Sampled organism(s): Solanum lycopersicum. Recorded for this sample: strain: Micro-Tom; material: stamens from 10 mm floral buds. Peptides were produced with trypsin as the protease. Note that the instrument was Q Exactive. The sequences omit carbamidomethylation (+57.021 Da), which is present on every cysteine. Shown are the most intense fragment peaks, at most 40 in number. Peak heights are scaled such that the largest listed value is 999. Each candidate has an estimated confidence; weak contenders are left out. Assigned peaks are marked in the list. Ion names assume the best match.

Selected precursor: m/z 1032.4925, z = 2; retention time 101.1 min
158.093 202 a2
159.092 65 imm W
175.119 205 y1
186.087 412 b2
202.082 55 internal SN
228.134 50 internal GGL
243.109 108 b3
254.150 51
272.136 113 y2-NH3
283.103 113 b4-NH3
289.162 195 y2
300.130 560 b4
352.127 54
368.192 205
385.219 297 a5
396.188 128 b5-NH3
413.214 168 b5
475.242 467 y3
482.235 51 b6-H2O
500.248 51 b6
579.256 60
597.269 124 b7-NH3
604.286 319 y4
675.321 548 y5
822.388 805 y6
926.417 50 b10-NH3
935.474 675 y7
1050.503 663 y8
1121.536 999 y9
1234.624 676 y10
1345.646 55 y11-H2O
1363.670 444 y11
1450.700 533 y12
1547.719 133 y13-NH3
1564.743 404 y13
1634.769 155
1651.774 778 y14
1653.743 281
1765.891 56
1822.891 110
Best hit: NAGGLSNSELADIFAEWNR [99%]
PTMs: none; Formula: C89H134N26O31; Protein: 6-phosphogluconate dehydrogenase, decarboxylating (LOC101263001, A0A3Q7JBP6); Protein's organism: Solanum lycopersicum; Observed mass: 2062.970 Da